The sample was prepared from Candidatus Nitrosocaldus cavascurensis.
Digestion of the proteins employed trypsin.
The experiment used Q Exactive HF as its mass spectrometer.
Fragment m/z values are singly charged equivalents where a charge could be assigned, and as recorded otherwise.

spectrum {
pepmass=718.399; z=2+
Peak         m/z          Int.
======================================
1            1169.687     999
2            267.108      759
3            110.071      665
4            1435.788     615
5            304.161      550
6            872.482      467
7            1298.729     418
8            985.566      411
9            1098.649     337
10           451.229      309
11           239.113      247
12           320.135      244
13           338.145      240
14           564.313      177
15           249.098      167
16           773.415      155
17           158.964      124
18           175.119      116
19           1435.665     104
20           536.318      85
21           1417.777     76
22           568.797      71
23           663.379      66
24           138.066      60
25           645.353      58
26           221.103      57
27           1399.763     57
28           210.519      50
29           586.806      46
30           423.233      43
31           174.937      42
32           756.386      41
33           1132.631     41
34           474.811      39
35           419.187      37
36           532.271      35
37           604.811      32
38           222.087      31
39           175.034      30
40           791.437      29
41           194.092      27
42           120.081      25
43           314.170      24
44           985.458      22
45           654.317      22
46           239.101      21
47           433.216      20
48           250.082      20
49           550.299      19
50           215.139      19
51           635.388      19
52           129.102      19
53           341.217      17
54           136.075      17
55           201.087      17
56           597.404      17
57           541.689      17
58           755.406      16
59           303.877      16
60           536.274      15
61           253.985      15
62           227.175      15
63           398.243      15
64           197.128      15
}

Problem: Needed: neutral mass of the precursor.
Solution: Take the m/z, subtract 1.00728, multiply what remains by 2, and you get 1434.783 Da.

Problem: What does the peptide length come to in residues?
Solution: 12 residues long.

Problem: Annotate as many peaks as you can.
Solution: Imm-H (110.071) | y1 (175.119) | internal EA (201.087) | internal LI (227.175) | a2 (239.113) | b2-H2O (249.098) | b2 (267.108) | y2 (304.161) | internal EAL (314.170) | b3-H2O (320.135) | b3 (338.145) | internal IVQ (341.217) | y3 (419.187) | a4 (423.233) | b4-H2O (433.216) | b4 (451.229) | y4 (532.271) | a5 (536.318) | b5 (564.313) | a6 (635.388) | y5 (645.353) | b6 (663.379) | y6-H2O (755.406) | y6-NH3 (756.386) | y6 (773.415) | b7 (791.437) | y7 (872.482) | y8 (985.566) | y9 (1098.649) | b10 (1132.631) | y10 (1169.687) | y11 (1298.729) | p (1435.788)

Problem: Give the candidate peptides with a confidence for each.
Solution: HEALIVQLLDER
Reliability: 0.99

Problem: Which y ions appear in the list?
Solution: y1, y2, y3, y4, y5, y6, y7, y8, y9, y10 and y11.

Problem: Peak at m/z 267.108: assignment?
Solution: Peak m/z 267.108 -> b2: the first 2 residues (HE), charge 1+.

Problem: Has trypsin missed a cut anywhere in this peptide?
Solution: No site was missed.